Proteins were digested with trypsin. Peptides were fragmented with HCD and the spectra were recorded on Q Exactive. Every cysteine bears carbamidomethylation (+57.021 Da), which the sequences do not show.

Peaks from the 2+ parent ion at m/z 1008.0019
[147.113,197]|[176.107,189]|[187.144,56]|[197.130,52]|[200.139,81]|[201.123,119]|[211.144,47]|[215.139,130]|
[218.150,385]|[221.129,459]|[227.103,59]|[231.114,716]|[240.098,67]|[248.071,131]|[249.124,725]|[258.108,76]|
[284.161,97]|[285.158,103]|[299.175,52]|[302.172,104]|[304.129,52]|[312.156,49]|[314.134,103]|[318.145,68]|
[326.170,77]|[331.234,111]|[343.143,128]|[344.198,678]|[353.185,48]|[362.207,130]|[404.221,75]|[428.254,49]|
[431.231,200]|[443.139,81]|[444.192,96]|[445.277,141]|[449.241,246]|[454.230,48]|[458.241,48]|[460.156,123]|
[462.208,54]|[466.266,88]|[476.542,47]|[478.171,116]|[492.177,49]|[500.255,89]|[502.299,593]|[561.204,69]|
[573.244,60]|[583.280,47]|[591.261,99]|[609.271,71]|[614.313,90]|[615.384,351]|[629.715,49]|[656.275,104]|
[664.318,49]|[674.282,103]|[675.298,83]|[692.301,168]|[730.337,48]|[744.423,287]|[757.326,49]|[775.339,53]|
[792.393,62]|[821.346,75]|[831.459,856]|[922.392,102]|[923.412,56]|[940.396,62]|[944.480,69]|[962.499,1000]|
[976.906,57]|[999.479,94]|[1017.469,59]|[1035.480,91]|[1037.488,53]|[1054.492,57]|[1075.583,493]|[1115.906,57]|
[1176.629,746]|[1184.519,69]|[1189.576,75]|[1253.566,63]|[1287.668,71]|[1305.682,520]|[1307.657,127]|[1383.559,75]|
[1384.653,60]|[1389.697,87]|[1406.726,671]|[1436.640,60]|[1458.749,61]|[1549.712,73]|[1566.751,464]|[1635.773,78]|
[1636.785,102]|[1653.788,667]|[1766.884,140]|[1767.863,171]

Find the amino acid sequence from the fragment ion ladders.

The precursor sits at m/z 1008.0019 with charge 2+, so the neutral mass is 2013.989 Da.

y series, read from the C-terminus, beginning at water plus a proton (19.018):
y1 147.113: +128.095 = K
y2 218.150: +71.037 = A
y3 331.234: +113.084 = L/I
y4 445.277: +114.043 = N
y5 502.299: +57.022 = G
y6 615.384: +113.085 = L/I
y7 744.423: +129.039 = E
y8 831.459: +87.036 = S
y9 962.499: +131.040 = M
y10 1075.583: +113.084 = L/I
y11 1176.629: +101.046 = T
y12 1305.682: +129.053 = E
y13 1406.726: +101.044 = T
y14 1566.751: +160.025 = C(+57.02)
y15 1653.788: +87.037 = S
y16 1766.884: +113.096 = L/I
From the final y ion to the whole peptide (MH+): 248.11 = perhaps F + T (order unknown)

b-ion ladder, read starting at the N-terminus, from a single proton (1.007):
b2 249.124: +248.117 = perhaps F + T (order unknown)
b3 362.207: +113.083 = L/I
b4 449.241: +87.034 = S
b5 609.271: +160.030 = C(+57.02)

Together the steps give [248.117]LSCTETLMSELGNLAK, with each open stretch written as its mass. I and L are not distinguished.

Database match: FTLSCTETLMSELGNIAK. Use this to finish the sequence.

248.117 Da is FT, whose residues add up to 248.116.
The whole peptide comes to 2013.975 Da, against 2013.989 measured.

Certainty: 99%
Peak identities: 962.499: y9; 831.459: y8; 1176.629: y11; 249.124: b2; 231.114: b2-H2O; 344.198: b3-H2O; 1406.726: y13; 1653.788: y15; 502.299: y5; 1305.682: y12; 1075.583: y10; 1566.751: y14; 221.129: a2; 218.150: y2; 615.384: y6; 744.423: y7; 449.241: b4; 431.231: b4-H2O; 147.113: y1; 692.301: b6-H2O; 445.277: y4; 1766.884: y16; 248.071: internal-SC; 215.139: internal-TL; 362.207: b3; 201.123: y2-NH3; 331.234: y3; 302.172: internal-TLS; 285.158: internal-LGN; 922.392: b8-H2O; 1636.785: y15-H2O M+1; 591.261: b5-H2O; 284.161: internal-TLS-H2O; 999.479: precursor-NH3++; 1035.480: b9-H2O; 1389.697: y13-NH3; 200.139: y2-H2O; 1635.773: y15-H2O; 821.346: b7-H2O; 1549.712: y14-NH3; 1287.668: y12-H2O; 609.271: b5; 944.480: y9-H2O; 1253.566: b11-H2O; 187.144: internal-TL-CO; 197.130: internal-TL-H2O; 428.254: y4-NH3; 492.177: internal-CTET